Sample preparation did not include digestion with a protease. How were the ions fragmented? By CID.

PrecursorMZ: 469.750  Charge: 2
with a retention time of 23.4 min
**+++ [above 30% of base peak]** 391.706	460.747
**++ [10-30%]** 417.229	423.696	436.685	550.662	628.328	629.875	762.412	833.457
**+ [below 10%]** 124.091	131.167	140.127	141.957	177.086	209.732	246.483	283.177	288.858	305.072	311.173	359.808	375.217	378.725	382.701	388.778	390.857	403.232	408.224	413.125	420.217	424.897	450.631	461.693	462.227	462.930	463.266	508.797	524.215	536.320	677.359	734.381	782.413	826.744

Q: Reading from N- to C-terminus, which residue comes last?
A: That is serine (S).

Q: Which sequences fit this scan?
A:
- VGPGPKPEAS (confidence 99%)

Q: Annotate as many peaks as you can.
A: y2+ +AS = 177.086, y6+ = 628.328, y8+ +PG = 782.413, y8++ = 391.706, y9++ +G = 420.217, b4+ = 311.173, b5+ +P = 408.224, b6+ +K = 536.320, b8+ +PE = 762.412, b9+ +A = 833.457, b9++ = 417.229, y8-H2O++ = 382.701, a4+ = 283.177, precursor-H2O++ = 460.747

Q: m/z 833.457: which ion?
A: mz=833.457; ion=b9+; description=the first 9 residues (VGPGPKPEA), charge 1+